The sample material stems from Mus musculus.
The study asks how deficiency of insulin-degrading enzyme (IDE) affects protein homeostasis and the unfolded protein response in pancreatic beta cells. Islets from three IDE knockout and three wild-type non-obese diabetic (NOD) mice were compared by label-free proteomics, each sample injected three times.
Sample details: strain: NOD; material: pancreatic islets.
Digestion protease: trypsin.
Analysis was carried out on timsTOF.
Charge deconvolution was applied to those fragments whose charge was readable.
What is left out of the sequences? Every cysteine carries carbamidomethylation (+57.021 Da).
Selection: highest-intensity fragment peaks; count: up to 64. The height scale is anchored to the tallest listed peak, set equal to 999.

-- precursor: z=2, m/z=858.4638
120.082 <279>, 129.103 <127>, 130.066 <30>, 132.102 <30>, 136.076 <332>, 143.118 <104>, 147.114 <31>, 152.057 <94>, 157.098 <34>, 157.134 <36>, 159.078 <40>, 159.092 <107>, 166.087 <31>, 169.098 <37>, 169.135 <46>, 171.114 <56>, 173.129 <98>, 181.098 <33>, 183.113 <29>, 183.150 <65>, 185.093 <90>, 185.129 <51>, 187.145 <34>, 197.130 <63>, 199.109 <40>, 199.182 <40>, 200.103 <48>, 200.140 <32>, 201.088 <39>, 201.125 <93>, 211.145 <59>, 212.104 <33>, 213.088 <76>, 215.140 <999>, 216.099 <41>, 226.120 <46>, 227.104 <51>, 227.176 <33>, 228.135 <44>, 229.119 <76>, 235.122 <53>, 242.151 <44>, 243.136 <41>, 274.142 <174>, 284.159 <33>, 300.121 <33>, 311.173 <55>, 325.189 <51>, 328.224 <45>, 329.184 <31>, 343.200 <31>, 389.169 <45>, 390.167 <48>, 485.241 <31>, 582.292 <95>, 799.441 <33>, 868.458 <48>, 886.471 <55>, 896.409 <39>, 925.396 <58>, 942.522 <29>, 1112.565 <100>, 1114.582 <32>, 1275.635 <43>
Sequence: IAASLQSQSPEYLLPV
Probability correct: 0.99
Other contenders: nothing close
Modified residues: none
Error: -0.6 ppm
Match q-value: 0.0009
Protein match: Signal recognition particle subunit SRP72 (Srp72, F8VQC1)
Residues: 326-341
Protein's organism: Mus musculus
Peptide ends: one end was not made by the enzyme
Residues the ladder does not order: I1-A2, A3-S4, L5-Q8, P10-E11, P15-V16
Peak labels:
215.140 y2
136.076 immonium Y
1112.565 b11
197.130 y2-H2O
886.471 b9
311.173 internal SLQ-H2O
325.189 b4-H2O
185.129 b2
390.167 internal PEY
868.458 b9-H2O
328.224 y3
1275.635 b12
157.134 a2
799.441 b8
1114.582 y10-H2O
329.184 internal SLQ
343.200 b4